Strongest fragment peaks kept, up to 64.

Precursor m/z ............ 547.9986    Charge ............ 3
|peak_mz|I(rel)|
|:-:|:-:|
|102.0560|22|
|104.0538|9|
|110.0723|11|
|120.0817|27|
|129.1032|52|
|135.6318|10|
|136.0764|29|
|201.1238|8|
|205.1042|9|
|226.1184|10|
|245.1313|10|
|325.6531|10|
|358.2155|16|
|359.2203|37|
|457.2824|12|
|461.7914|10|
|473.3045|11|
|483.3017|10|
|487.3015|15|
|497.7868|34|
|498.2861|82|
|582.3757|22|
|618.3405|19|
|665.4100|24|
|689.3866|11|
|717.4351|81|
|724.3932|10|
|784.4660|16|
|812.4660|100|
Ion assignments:
| m/z | ion |
|---|---|
| 102.0560 | imm E |
| 120.0817 | imm F |
| 129.1032 | y1-H2O |
| 201.1238 | int. VT |
| 245.1313 | int. PF |
| 358.2155 | int. IPF |
| 359.2203 | y6++ |
| 457.2824 | int. PFLV |
| 473.3045 | y4 |
| 483.3017 | b4 |
| 582.3757 | b5 |
| 665.4100 | b6-H2O |
| 717.4351 | y6 |
| 784.4660 | a7 |
| 812.4660 | b7 |
Sequence: NRIVVTEIPFLVNK
Conf.: high
Other contenders: none close
Mods: none
Monoisotopic mass: 1640.9614 Da
Mass error: +7.7 ppm
Bonds covered: 5 of 13
Source protein: DNA gyrase subunit A (gyrA, A0A8S0Y1R4)
Location: 259-272
Species: Acididesulfobacillus acetoxydans
Order taken from the database: N1-V4, T6-E7, P9-F10, L11-K14

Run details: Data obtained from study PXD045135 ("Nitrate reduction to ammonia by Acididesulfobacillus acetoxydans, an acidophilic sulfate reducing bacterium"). The sample comes from Acididesulfobacillus acetoxydans. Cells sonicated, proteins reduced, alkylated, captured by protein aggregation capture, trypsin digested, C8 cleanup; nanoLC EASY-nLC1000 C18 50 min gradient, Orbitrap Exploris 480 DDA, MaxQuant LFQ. Sample conditions: strain: DSM 29876; material: cells; medium: anoxic basal medium with glycerol and yeast extract; time: mid-exponential phase; treatment: nitrate as electron acceptor (20 mM nitrate). Digestion enzyme: trypsin. Spectra from Orbitrap Exploris 480, fragmentation method HCD.